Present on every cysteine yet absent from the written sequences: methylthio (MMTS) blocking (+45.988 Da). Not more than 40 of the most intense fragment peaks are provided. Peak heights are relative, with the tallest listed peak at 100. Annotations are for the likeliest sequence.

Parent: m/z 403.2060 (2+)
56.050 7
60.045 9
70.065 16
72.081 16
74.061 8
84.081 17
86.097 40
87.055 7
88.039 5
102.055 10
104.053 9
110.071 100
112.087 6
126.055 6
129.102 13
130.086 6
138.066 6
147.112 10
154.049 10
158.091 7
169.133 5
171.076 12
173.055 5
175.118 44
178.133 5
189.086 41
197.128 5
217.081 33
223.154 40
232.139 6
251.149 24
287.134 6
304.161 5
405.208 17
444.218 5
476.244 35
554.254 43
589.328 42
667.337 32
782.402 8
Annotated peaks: a1 (60.045); T immonium (74.061); L/I immonium (86.097); E immonium (102.055); R-NH3 immonium (112.087); y1-NH3 (158.091); y1 (175.118); a2 (189.086); b2 (217.081); y2-NH3 (287.134); y2 (304.161); y3 (405.208); y4 (476.244); y5 (589.328)
First choice: SELATER
Conf.: 0.99
Mods: none; Calculated mass: 804.3977 Da; Mass error: -0.4 ppm; Backbone bonds with an ion: 5 of 6; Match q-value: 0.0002; Protein match: High-affinity nicotinic acid transporter (TNA1, P53322); Location: 55-61; Taxon: Saccharomyces cerevisiae; Measured neutral mass: 804.397 Da; Order taken from the database: S1-E2

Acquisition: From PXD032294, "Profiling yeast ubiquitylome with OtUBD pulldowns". This one is from Saccharomyces cerevisiae. Proteolysis: trypsin. Instrument | Q Exactive.